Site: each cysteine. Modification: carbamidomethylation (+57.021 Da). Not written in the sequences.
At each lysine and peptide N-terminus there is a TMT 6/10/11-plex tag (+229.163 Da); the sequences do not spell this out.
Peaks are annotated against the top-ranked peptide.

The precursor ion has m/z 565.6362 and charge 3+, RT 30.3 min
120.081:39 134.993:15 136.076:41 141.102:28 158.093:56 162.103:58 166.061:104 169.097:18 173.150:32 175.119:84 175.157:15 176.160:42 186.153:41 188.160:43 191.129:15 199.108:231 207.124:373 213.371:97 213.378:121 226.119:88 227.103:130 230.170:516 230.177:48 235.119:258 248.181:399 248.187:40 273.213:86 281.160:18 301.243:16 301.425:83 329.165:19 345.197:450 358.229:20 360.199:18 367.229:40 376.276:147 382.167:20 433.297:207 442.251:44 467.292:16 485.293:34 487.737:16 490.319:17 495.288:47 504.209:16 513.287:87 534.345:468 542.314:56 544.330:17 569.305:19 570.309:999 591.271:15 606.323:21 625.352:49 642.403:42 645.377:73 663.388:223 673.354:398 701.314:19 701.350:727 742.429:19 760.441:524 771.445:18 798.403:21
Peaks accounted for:
- 376.276: y1 +K
- 433.297: y2 +G
- 534.345: y3 +T
- 663.388: y4 +E
- 760.441: y5 +P
- 345.197: b1 +D
- 442.251: b2 +P
- 513.287: b3 +A
- 570.309: b4 +G
- 701.350: b5 +M
- 798.403: b6 +P
- 645.377: y4-H2O
- 742.429: y5-H2O
- 485.293: a3
- 542.314: a4
- 673.354: a5
- 141.102: internal-PA-CO
- 169.097: internal-PA
- 199.108: internal-PE-CO
- 207.124: internal-PH-CO
- 226.119: internal-PAG
- 227.103: internal-PE
- 235.119: internal-PH
- 591.271: internal-PAGMPH
- 230.170: tag ion
Peptide call: DPAGMPHPETGK
Probability: 0.99
Chemical formula: C68[13C]8H121N17[15N]2O22S
Precursor mass error: +0.3 ppm
Matched intensity: 76%
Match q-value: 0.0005
Protein's organism: Mus musculus
Precursor neutral mass: 1693.887 Da
Order not fixed by the main ion series: none

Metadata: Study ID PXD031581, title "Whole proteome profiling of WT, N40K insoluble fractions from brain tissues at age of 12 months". The biological source of the sample is Mus musculus. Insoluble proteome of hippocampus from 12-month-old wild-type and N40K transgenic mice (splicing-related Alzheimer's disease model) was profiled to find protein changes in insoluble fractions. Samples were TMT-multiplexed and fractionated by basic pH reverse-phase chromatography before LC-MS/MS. Conditions of this sample: run type: fraction series; material: hippocampus; time: 12 months of age; extract: RIPA-insoluble fraction (8 M urea, 2% SDS); tmt mix: wild type and N40K transgenic; fraction: 32. Digested with trypsin. Instrument: Q Exactive HF (fragmentation by HCD).